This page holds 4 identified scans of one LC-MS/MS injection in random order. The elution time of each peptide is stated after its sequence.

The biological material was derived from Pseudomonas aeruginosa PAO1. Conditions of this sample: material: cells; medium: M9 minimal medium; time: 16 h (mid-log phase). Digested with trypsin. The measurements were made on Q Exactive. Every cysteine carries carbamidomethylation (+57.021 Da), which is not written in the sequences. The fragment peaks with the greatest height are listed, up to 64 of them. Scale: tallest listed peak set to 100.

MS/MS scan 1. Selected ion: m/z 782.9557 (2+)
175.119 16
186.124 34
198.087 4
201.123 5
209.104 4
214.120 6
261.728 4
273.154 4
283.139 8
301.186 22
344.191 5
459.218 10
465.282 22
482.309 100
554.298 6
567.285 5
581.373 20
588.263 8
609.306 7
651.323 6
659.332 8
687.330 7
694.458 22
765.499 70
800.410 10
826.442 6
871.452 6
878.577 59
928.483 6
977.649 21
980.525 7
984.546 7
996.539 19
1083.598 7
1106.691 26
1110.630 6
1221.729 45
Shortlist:
#1 ASGKDEVIALVPPIR (prob. 99%)
Matched peaks:
- 175.119: y1 +R
- 482.309: y4 +PPI
- 581.373: y5 +V
- 694.458: y6 +L
- 765.499: y7 +A
- 878.577: y8 +I
- 977.649: y9 +V
- 1106.691: y10 +E
- 1221.729: y11 +D
- 344.191: b4
- 459.218: b5 +D
- 588.263: b6 +E
- 687.330: b7 +V
- 800.410: b8 +I
- 871.452: b9 +A
- 984.546: b10 +L
- 1083.598: b11 +V
- 465.282: y4-NH3
- 198.087: b3-H2O
- 659.332: a7
- 186.124: internal GK
- 273.154: internal SGK
Retention time: 128.3 min

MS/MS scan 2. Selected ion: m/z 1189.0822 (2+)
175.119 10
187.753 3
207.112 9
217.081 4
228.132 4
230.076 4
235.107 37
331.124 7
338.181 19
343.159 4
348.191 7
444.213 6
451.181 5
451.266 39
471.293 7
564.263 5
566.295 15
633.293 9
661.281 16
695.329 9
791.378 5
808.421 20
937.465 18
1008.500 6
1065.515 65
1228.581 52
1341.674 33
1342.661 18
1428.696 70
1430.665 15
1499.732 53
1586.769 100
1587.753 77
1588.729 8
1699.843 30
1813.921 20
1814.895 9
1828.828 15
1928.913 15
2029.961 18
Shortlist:
#1 YAITDNLSASLYGAELEDIYR (prob. 99%)
Matched peaks:
- 175.119: y1 +R
- 338.181: y2 +Y
- 451.266: y3 +I
- 566.295: y4 +D
- 695.329: y5 +E
- 808.421: y6 +L
- 937.465: y7 +E
- 1008.500: y8 +A
- 1065.515: y9 +G
- 1228.581: y10 +Y
- 1341.674: y11 +L
- 1428.696: y12 +S
- 1499.732: y13 +A
- 1586.769: y14 +S
- 1699.843: y15 +L
- 1813.921: y16 +N
- 1928.913: y17 +D
- 2029.961: y18 +T
- 235.107: b2 +YA
- 348.191: b3 +I
- 564.263: b5 +TD
- 791.378: b7 +NL
- 661.281: b6-NH3
- 207.112: a2
- 217.081: internal TD
- 228.132: internal NL
- 230.076: internal DN
- 331.124: internal TDN
- 343.159: internal DNL
Retention time: 185.9 min

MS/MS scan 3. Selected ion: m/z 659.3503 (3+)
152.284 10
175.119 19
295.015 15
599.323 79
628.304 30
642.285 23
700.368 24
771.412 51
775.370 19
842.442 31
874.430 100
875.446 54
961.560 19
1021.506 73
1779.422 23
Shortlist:
#1 RQDIDFVFLAATPQQAR (prob. 99%)
Matched peaks:
- 175.119: y1 +R
- 599.323: y5
- 700.368: y6 +T
- 771.412: y7 +A
- 842.442: y8 +A
- 628.304: b5
- 775.370: b6 +F
- 874.430: b7 +V
- 1021.506: b8 +F
Retention time: 152.4 min

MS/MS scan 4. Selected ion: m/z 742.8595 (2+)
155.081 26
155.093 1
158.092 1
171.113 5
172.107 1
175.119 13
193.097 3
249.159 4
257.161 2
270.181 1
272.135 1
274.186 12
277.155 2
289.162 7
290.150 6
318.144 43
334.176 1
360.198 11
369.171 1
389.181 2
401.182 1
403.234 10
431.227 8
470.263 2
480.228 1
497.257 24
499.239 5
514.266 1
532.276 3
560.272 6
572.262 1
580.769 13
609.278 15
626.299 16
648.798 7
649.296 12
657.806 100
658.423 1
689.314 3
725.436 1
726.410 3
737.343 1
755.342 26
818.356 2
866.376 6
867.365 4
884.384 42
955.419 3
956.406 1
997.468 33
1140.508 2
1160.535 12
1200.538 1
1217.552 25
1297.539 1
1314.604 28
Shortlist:
#1 AVPGYLEEEHANR (prob. 99%)
Matched peaks:
- 175.119: y1 +R
- 289.162: y2 +N
- 360.198: y3 +A
- 497.257: y4 +H
- 626.299: y5 +E
- 755.342: y6 +E
- 884.384: y7 +E
- 997.468: y8 +L
- 499.239: y8++
- 1160.535: y9 +Y
- 580.769: y9++
- 1217.552: y10 +G
- 609.278: y10++
- 1314.604: y11 +P
- 657.806: y11++
- 171.113: b2 +AV
- 158.092: y1-NH3
- 272.135: y2-NH3
- 480.228: y4-NH3
- 369.171: y6-H2O++
- 866.376: y7-H2O
- 867.365: y7-NH3
- 648.798: y11-H2O++
- 649.296: y11-NH3++
- 155.081: internal PG
- 249.159: internal YL-CO
- 277.155: internal YL
- 318.144: internal PGY
- 334.176: internal GYL
- 431.227: internal PGYL
- 560.272: internal PGYLE
- 689.314: internal PGYLEE
Retention time: 62.9 min